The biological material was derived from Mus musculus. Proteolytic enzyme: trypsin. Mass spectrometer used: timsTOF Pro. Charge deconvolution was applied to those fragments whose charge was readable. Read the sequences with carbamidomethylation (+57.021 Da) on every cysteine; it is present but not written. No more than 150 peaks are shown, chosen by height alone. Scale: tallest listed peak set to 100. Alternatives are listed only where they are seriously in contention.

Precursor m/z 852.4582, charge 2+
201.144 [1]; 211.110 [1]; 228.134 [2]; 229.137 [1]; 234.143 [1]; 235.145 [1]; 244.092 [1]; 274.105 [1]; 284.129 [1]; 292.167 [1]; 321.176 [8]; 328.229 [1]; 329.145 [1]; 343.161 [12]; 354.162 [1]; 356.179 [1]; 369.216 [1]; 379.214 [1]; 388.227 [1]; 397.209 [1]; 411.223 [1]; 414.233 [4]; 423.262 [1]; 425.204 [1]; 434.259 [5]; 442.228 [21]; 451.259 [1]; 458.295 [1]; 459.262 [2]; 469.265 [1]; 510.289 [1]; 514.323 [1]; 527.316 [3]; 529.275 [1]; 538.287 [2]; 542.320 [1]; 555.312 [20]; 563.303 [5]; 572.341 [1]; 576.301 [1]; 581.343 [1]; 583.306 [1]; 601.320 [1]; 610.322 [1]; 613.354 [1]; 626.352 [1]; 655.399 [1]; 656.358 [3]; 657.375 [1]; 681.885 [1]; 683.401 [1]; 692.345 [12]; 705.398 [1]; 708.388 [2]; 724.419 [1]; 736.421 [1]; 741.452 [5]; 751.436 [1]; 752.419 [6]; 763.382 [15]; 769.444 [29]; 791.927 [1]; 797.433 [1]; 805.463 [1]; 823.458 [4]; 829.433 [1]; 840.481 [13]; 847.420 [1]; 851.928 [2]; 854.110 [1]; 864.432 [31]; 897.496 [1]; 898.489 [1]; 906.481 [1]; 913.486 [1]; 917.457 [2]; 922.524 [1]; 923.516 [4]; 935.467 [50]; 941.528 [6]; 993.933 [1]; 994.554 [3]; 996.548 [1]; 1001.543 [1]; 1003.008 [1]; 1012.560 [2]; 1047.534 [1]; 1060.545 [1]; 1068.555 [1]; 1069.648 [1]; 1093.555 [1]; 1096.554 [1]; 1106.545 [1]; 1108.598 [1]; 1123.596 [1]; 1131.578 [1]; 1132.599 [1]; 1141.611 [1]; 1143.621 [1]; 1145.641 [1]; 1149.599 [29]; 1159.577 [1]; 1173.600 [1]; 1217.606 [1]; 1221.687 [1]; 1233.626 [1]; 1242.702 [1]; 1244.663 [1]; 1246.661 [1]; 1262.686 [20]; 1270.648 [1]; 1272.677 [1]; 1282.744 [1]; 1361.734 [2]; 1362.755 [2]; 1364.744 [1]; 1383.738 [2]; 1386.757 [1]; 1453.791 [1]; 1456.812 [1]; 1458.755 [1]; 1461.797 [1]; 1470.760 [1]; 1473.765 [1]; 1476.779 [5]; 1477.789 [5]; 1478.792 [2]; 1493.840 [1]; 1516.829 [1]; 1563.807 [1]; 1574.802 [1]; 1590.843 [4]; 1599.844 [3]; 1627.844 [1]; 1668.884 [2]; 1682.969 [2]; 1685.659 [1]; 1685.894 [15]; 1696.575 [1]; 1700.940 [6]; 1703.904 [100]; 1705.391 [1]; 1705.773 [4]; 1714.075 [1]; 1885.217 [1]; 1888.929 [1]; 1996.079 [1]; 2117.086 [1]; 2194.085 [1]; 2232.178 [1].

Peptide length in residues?
15 amino acid residues.

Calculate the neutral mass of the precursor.
Take the m/z, subtract 1.00728, multiply what remains by 2, and you get 1702.902 Da.

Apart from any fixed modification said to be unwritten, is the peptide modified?
Yes. Modification(s): hydroxyisobutyrylation on K6.

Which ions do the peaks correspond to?
1703.904 = precursor+ | 935.467 = y9+ | 864.432 = y8+ | 1149.599 = y10+ | 769.444 = b6+ | 442.228 = b4+ | 1262.686 = y11+ | 555.312 = b5+ | 763.382 = y7+ | 840.481 = b7+ | 343.161 = b3+ | 692.345 = y6+ | 321.176 = y3+ | 752.419 = b6-NH3+ | 941.528 = b8+ | 741.452 = a6+ | 563.303 = y5+ | 434.259 = y4+ | 1476.779 = y13+ | 1477.789 = y13+ 13C | 823.458 = b7-NH3+ | 414.233 = a4+ | 923.516 = b8-H2O+ | 994.554 = b9-H2O+ | 527.316 = a5+ | 1012.560 = b9+ | 1383.738 = b12+ | 917.457 = y9-H2O+ | 1478.792 = y13+ 13C2 | 228.134 = b2+ | 538.287 = b5-NH3+ | 1270.648 = b11+ | 1244.663 = y11-H2O+ | 1141.611 = b10+ | 1458.755 = y13-H2O+ | 425.204 = b4-NH3+ | 542.320 = internal-DVLK[+86.0368] | 751.436 = b6-H2O+ | 234.143 = y2+ | 1131.578 = y10-H2O+ | 1123.596 = b10-H2O+ | 1470.760 = b13+ | 235.145 = y2+ 13C | 211.110 = b2-NH3+ | 229.137 = b2+ 13C

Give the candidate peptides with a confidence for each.
NIDVLK[+86.0368]ATAEEISSK, probability 0.90

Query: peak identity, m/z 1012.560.
m/z 1012.560: b9+, the first 9 residues (NIDVLKATA), charge 1+.